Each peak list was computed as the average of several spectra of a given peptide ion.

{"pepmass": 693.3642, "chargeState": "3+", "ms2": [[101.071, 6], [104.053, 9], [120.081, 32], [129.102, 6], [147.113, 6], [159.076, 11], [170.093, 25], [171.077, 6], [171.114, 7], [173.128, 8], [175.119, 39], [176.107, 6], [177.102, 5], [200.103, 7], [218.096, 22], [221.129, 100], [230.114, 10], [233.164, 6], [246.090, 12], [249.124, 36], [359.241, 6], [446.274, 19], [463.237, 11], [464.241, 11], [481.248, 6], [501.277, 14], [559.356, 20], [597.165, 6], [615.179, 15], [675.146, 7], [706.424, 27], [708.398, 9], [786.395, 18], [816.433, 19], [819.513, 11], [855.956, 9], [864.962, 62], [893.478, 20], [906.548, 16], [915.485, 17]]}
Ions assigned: 175.12 = y1, 359.24 = y3, 446.27 = y4, 559.36 = y5, 706.42 = y6, 819.51 = y7, 906.55 = y8, 816.43 = y15(2+), 864.96 = y16(2+), 915.49 = y17(2+), 249.12 = b2, 855.96 = y16-H2O(2+), 221.13 = a2, 120.08 = imm. F
Peptide candidates:
1. TFTPSESLSSLSLFLSLAR, carrying a sodium ion in place of a proton (+21.982 Da) at an undetermined site - 99%
From protein: Uncharacterized protein YbjX (ybjX, P75829)

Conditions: Sample origin: Escherichia coli. Ions fragmented via HCD.